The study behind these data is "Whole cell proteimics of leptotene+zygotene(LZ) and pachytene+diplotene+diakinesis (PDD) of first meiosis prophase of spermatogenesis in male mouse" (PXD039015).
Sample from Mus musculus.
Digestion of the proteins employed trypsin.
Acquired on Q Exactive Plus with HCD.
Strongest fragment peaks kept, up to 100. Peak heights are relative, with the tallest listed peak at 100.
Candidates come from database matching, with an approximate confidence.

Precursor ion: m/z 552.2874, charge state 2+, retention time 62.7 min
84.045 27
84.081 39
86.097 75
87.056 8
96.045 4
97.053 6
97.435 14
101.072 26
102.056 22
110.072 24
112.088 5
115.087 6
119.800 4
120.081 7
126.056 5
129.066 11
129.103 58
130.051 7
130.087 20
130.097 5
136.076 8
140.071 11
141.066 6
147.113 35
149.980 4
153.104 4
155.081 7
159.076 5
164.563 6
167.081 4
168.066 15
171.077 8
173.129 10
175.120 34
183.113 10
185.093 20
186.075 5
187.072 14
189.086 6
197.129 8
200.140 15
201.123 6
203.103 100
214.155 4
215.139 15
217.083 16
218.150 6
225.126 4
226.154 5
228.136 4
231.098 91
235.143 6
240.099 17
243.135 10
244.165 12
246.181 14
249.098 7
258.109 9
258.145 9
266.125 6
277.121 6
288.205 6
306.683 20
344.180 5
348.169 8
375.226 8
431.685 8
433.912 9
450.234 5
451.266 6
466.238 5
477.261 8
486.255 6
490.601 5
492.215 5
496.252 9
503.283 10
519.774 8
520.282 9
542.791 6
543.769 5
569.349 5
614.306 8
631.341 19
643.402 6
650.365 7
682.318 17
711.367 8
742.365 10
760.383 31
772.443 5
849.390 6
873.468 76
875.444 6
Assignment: TELEQQEVK
Match probability: 0.99
Runners-up: none
Modified residues: none
Chemical formula: C46H78N12O19
Mass error: +8.7 ppm
Cleavages seen: 7 of 8
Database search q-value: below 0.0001
Observed mass: 1102.560 Da
Peaks accounted for: imm E-H2O at 84.045 | imm K-NH3 at 84.081 | imm L/I at 86.097 | imm Q at 101.072 | imm E at 102.056 | y1-H2O at 129.103 | y1-NH3 at 130.087 | y1 at 147.113 | a2 at 203.103 | b2 at 231.098 | y2 at 246.181 | b3 at 344.180 | y3 at 375.226 | y4-NH3 at 486.255 | y4 at 503.283 | p-NH3^2 at 543.769 | y5 at 631.341 | y6 at 760.383 | y7 at 873.468